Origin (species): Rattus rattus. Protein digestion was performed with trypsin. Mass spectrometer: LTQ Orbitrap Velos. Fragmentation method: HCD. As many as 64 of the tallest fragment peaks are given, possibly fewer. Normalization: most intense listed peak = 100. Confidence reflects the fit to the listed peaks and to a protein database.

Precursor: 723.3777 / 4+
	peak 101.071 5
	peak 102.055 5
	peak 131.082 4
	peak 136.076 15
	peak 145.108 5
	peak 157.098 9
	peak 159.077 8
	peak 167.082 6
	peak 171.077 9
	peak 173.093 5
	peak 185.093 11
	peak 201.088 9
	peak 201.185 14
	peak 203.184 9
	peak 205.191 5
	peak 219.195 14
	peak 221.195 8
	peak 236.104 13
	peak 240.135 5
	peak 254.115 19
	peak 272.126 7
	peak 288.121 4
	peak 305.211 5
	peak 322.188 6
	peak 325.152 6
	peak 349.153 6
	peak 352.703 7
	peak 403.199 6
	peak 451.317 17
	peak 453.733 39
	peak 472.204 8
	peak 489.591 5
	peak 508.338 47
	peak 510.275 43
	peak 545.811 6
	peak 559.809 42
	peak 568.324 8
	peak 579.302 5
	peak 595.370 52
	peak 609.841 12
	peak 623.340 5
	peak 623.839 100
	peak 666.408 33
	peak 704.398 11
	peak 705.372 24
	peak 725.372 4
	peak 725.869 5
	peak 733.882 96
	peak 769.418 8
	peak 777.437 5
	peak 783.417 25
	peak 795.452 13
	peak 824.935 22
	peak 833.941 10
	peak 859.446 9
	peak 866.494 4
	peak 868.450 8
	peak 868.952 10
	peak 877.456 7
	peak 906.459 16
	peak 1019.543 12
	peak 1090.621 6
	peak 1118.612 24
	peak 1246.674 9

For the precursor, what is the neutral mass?
2889.482 Da; that is (m/z − 1.00728) times 4.

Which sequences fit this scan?
[iTRAQ8plex]-RQDSDLVQYGVTSPSSAEASGK[iTRAQ8plex]
Conf.: 99%
Not ruled out: nothing close

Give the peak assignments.
y1	451.317
y2	508.338
y3	595.370
y4	666.408
y5	795.452
y6	866.494
b3	704.398
b3++	352.703
b5	906.459
b5++	453.733
b6	1019.543
b6++	510.275
b7	1118.612
b7++	559.809
b8	1246.674
b8++	623.839
b9++	705.372
b10++	733.882
b11++	783.417
b12++	833.941
b13++	877.456
y5-H2O	777.437
b10-NH3++	725.372
b12-H2O++	824.935
b13-H2O++	868.450
a7	1090.621
internal-SA-CO	131.082
internal-GV	157.098
internal-SA	159.077
internal-SP-H2O	167.082
internal-AE-CO	173.093
internal-SP	185.093
internal-AE	201.088
internal-SPS-H2O	254.115
internal-SPS	272.126
internal-SAE	288.121
internal-QYG	349.153
internal-PSSAE	472.204
imm(Q)	101.071
imm(E)	102.055
imm(Y)	136.076
cleaved tag	305.211
b10-NH3++ isotope	725.869
b13-H2O++ isotope	868.952

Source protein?
Chromobox 8 (Cbx8, A6HL67, Rattus norvegicus), residues 230 to 251.

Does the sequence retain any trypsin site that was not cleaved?
1 found, after R1.

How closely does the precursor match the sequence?
The calculated value is m/z 723.3805, and the resulting error is -3.9 ppm.